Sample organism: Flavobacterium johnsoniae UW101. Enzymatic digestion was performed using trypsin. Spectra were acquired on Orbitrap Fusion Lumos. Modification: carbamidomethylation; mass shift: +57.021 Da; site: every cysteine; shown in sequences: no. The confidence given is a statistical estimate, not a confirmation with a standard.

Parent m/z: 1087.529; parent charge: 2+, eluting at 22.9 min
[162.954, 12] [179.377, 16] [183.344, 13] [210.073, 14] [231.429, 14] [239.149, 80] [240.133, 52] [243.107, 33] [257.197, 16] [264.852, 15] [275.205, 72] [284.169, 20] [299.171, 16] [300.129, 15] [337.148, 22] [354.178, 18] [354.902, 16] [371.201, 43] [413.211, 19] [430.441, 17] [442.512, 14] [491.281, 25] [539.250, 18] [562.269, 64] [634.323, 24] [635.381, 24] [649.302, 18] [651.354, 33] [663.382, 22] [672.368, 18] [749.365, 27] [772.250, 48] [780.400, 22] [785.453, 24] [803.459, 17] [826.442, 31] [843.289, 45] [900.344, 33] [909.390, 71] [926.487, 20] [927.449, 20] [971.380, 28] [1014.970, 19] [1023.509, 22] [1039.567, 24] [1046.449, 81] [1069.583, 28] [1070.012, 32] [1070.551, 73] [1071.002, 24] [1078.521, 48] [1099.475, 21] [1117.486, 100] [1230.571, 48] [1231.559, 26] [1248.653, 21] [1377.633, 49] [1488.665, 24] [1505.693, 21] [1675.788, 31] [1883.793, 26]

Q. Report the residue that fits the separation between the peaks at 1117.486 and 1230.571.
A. With a residue mass of 113.084, leucine or isoleucine (L/I) matches the gap of 113.085.

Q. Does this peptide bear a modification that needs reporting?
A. Negative.

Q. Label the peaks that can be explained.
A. 275.205 y2, 491.281 y4, 749.365 y6, 909.390 y7, 1046.449 y8, 1117.486 y9, 1230.571 y10, 1377.633 y11, 1505.693 y12, 1675.788 y14, 371.201 b3, 257.197 y2-H2O, 1099.475 y9-H2O, 1488.665 y12-NH3, 239.149 b2-H2O, 240.133 b2-NH3, 354.178 b3-NH3, 539.250 b5-NH3, 651.354 b6-H2O, 780.400 b7-NH3, 1039.567 b9-H2O, 1078.521 prec-H2O++, 243.107 internal NQ, 299.171 internal QGL, 300.129 internal NQG, 413.211 internal NQGL

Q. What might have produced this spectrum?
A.
* QKNQGLQFIAHCEETDKK, 99%

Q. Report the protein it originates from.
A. Ribosomal RNA small subunit methyltransferase E (Fjoh_4594, A5FB28), residues 154 to 171.